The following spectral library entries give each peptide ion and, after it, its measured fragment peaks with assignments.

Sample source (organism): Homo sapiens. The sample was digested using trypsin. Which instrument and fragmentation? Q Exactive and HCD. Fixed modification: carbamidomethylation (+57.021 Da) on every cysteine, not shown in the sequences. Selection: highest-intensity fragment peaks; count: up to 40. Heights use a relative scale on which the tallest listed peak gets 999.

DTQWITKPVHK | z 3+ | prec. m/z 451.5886
101.072 ... 367 <Imm-Q>,
102.057 ... 166,
110.072 ... 451 <Imm-H>,
126.057 ... 141,
129.071 ... 139,
129.104 ... 999 <y1-H2O>,
130.088 ... 238 <y1-NH3>,
144.067 ... 809,
147.115 ... 418 <y1>,
159.095 ... 217 <Imm-W>,
171.078 ... 156,
175.120 ... 149,
189.089 ... 874 <a2>,
199.074 ... 271 <b2-H2O>,
216.102 ... 142,
217.084 ... 297 <b2>,
230.158 ... 202,
266.167 ... 179,
272.179 ... 281,
284.175 ... 333 <y2>,
287.152 ... 138,
327.132 ... 177 <b3-H2O>,
334.191 ... 143 <internal PVH>,
385.219 ... 188,
411.766 ... 135 <y7++>,
431.242 ... 382,
462.291 ... 217,
480.297 ... 742 <y4>,
496.301 ... 160 <y8-NH3++>,
504.806 ... 318 <y8++>,
528.802 ... 226,
530.303 ... 204,
551.322 ... 176,
559.835 ... 356 <y9-H2O++>,
560.330 ... 609 <y9-NH3++>,
608.395 ... 143 <y5>,
624.255 ... 130,
709.440 ... 527 <y6>,
723.313 ... 219,
822.551 ... 267
Est. probability: 99%